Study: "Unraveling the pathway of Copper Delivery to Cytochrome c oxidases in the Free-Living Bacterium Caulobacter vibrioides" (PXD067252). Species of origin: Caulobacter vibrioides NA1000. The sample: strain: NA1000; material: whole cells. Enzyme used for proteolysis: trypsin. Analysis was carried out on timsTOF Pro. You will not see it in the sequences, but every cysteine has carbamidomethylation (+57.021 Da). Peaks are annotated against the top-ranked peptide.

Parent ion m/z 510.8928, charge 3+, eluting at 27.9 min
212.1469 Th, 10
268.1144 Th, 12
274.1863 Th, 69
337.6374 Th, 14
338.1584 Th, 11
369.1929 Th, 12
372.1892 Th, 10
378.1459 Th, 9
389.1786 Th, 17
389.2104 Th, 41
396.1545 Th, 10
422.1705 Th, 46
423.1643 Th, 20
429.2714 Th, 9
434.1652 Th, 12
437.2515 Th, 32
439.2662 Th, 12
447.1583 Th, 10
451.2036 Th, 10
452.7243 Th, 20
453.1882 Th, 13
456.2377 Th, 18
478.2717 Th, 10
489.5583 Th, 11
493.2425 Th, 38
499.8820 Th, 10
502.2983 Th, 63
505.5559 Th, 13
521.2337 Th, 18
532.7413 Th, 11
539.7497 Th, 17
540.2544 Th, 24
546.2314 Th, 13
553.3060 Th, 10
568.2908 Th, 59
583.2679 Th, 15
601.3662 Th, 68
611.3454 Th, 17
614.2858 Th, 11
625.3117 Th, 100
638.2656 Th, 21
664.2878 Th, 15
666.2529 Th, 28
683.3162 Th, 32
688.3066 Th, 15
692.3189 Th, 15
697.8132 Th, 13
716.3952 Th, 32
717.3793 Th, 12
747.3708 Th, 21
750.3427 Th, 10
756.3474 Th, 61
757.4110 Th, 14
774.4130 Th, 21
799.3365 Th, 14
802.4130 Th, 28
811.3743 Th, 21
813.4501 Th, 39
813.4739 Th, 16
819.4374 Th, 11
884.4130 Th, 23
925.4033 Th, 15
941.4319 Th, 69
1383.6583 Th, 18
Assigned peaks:
274.1863,y2
437.2515,y3
568.2908,y4
625.3117,y5
756.3474,y6
884.4130,y7
941.4319,y8
539.7497,y9^2
692.3189,y12^2
683.3162,y12-H2O^2
389.1786,b4-CH4SO
489.5583,parent-CH4SO^3
451.2036,GMYV internal
Interpretation: M(ox)SAFHGQMGMYVR
Estimated probability: 0.99
Not ruled out: none
Mods: oxidation on M1 | Monoisotopic mass: 1529.6578 Da | Matched intensity: 35% | Backbone bonds with an ion: 9 of 12 | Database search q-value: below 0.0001 | Precursor neutral mass: 1529.657 Da | Order taken from the database: S2-F4, V12-R13